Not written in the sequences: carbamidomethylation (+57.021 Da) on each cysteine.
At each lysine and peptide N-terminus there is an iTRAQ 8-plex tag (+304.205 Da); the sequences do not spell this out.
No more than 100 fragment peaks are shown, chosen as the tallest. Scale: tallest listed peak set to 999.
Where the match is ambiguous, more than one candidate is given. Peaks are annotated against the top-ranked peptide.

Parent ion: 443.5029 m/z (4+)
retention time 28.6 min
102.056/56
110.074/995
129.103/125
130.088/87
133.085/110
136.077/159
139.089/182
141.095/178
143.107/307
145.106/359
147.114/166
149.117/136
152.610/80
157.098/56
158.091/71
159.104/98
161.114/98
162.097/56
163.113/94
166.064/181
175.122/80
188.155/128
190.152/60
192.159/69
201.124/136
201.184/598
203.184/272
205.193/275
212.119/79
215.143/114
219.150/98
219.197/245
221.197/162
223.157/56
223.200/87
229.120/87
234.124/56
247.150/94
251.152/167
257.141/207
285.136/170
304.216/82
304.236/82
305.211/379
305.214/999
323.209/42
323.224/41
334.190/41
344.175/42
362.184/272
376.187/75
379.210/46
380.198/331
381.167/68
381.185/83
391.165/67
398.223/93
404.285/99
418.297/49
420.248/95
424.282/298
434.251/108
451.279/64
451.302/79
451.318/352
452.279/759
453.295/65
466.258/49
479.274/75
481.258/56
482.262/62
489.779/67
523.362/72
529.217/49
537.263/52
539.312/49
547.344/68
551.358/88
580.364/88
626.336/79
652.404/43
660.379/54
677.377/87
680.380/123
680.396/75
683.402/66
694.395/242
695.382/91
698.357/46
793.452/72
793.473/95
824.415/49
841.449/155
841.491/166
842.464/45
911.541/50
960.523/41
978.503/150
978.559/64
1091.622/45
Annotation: 451.318 (y1), 580.364 (y2), 694.395 (y3), 841.491 (y4), 489.779 (y5++), 1091.622 (y6), 660.379 (y8++), 452.279 (b1), 551.358 (b2), 680.396 (b3), 793.473 (b4), 539.312 (b6++), 677.377 (y3-NH3), 960.523 (y5-H2O), 481.258 (y5-NH3++), 424.282 (a1), 523.362 (a2), 652.404 (a3), 362.184 (int(EIH-H2O)), 380.198 (int(EIH)), 391.165 (int(FNE)), 398.223 (int(IHF)), 102.056 (imm E), 110.074 (imm H), 305.214 (tag ion)
Proposed peptide: FVEIHFNEK (confidence 99%)
Formula: C69[13C]14H127N19[15N]2O21 | Theoretical neutral mass: 1769.9926 Da | Explained intensity: 39% | Bond coverage: 8 of 8 | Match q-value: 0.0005 | Protein: Unconventional myosin-VI (MYO6, A0ABI7XDY8) | Order not fixed by the main ion series: none

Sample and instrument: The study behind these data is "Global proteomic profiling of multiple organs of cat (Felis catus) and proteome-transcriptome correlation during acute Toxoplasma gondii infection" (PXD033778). The biological source of the sample is Felis catus. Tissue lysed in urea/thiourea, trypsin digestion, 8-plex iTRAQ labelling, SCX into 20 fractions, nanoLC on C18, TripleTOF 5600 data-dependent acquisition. Sample conditions: time: 7 days post-infection. The digestion used trypsin. Instrument used: TripleTOF 5600.